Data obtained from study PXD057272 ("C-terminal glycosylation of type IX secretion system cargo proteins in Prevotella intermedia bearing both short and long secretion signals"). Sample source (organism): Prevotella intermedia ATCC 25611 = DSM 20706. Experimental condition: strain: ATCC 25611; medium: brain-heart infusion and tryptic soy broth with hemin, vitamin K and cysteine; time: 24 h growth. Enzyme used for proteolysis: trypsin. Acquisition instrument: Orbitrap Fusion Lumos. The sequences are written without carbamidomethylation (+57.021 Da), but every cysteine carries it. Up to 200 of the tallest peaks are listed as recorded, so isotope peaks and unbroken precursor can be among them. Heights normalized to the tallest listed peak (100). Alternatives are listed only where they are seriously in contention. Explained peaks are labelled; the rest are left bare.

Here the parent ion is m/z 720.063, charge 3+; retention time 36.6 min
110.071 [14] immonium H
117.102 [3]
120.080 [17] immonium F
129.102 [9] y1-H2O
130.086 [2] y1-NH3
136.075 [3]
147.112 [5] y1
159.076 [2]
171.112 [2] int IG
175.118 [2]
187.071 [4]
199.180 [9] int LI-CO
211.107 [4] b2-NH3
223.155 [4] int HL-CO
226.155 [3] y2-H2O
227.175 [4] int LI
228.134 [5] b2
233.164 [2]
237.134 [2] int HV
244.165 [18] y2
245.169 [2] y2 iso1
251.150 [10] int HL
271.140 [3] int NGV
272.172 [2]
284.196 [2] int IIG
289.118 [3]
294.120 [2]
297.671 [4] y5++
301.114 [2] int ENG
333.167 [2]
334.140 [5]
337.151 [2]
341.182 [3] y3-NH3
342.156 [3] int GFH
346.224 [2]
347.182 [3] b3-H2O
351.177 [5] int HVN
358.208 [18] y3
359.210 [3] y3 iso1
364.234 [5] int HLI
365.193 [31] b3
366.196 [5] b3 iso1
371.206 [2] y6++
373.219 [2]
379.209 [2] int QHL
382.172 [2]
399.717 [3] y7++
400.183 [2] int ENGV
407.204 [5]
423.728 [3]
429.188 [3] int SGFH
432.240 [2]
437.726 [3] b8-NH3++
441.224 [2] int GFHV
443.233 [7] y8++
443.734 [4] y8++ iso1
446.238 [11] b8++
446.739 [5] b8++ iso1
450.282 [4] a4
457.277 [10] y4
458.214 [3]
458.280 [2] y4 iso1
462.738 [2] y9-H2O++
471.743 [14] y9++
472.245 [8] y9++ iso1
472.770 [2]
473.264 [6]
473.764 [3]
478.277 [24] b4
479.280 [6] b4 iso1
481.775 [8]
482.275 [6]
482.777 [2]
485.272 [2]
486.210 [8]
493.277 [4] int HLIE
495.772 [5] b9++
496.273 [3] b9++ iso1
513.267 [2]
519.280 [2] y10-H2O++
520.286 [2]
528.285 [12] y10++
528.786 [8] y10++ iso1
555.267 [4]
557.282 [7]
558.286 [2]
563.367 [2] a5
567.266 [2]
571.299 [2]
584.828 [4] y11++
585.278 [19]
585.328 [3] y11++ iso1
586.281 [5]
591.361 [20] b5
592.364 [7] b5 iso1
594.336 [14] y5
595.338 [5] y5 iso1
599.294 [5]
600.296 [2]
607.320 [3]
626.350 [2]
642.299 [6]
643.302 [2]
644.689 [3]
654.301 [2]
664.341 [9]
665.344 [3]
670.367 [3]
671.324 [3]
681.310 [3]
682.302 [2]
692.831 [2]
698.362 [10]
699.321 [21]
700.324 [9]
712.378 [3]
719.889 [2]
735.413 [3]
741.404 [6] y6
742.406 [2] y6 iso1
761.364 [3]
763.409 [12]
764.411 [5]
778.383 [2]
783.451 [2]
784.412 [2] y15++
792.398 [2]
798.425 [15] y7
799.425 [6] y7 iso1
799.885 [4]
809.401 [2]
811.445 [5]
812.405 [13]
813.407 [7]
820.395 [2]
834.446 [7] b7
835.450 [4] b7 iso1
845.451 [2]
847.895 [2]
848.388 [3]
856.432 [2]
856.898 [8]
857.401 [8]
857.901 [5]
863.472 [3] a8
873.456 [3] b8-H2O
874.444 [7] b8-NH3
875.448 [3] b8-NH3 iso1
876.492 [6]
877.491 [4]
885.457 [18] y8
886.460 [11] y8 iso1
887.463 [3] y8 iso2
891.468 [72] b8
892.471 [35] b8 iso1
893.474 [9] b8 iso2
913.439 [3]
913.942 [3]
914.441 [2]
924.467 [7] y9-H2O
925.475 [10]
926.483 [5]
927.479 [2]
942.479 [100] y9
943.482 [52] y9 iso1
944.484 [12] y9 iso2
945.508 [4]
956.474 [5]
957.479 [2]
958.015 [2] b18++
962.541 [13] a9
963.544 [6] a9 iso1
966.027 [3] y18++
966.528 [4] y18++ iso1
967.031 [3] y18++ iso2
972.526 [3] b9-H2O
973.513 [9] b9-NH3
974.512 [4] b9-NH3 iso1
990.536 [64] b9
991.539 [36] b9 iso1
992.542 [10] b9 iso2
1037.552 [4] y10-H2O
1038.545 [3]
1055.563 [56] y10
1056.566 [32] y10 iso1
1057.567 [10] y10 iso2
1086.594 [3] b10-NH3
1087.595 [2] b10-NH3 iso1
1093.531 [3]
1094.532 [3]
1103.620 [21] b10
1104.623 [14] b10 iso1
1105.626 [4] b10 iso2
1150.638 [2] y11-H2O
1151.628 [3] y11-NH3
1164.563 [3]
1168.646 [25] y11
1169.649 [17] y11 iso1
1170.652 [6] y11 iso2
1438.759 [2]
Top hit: VQHLIENGVIIGSGFHVNPK, probability 99%
Mods: none
Molecular formula: C98H156N28O27
Explained intensity: 75%
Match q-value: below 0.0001
Observed mass: 2157.167 Da